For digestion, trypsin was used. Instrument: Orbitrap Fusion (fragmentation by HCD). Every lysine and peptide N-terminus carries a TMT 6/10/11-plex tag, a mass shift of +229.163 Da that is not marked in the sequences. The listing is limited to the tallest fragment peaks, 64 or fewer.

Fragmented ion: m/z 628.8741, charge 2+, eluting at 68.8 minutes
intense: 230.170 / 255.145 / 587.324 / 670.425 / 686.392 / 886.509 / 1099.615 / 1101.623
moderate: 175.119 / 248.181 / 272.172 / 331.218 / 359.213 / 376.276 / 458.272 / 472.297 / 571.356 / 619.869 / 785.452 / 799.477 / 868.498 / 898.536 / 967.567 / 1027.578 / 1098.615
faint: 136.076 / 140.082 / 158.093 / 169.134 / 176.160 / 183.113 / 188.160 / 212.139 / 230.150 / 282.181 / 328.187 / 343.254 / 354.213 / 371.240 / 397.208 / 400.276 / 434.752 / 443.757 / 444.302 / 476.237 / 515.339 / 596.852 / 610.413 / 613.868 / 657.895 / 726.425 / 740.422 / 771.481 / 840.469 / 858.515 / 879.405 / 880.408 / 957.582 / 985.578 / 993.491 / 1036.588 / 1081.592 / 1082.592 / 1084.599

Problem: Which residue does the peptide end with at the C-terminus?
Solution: Arginine (R).

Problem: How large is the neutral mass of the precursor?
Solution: From (m/z − 1.00728) × 2 we get 1255.734 Da.

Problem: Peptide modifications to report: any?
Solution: Modifications to report: none.

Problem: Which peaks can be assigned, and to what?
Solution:
y1: 175.119
y2: 272.172
y3: 371.240
y4: 458.272
y5: 571.356
y6: 670.425
y7: 785.452
y8: 898.536
b1: 359.213
b2: 472.297
b3: 587.324
b4: 686.392
b5: 799.477
b6: 886.509
b7: 985.578
y1-NH3: 158.093
y2-NH3: 255.145
y3-NH3: 354.213
b6-H2O: 868.498
b7-H2O: 967.567
a1: 331.218
a2: 444.302
a5: 771.481
a6: 858.515
a7: 957.582
p-H2O 2+: 619.869
internal IDV: 328.187
cleaved tag: 230.170

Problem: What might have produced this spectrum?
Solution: EIDVISVPR
Conf.: secure, 99%
Runners-up: none

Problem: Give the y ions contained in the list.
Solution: y1, y2, y3, y4, y5, y6, y7 and y8.

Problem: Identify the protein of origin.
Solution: Kinesin-like protein Klp10A (Klp10A, Q960Z0), residues 297 to 305.

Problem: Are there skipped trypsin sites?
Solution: None.